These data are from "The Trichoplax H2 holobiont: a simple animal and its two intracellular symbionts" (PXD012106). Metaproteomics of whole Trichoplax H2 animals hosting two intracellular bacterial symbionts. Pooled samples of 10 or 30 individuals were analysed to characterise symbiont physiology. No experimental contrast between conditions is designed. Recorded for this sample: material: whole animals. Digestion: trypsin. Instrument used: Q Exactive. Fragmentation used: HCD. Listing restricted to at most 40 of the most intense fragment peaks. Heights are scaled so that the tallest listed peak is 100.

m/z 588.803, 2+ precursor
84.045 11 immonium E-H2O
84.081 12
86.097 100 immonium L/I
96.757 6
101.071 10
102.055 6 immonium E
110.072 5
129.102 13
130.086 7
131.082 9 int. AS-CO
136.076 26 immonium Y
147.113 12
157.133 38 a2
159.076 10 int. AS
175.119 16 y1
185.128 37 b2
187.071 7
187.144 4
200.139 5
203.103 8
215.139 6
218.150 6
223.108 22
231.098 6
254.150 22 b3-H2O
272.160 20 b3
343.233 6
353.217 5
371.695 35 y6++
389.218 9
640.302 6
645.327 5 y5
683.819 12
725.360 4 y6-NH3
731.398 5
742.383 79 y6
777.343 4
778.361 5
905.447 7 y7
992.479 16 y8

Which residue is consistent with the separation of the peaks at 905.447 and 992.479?
It works out to 87.032, which fits serine (S) (residue mass 87.032).

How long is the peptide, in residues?
10 residues long.

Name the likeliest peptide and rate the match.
{"LASYPNENLR": "firm"}

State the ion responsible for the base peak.
Peak at m/z 86.097, assigned immonium L/I: the immonium ion of leucine or isoleucine.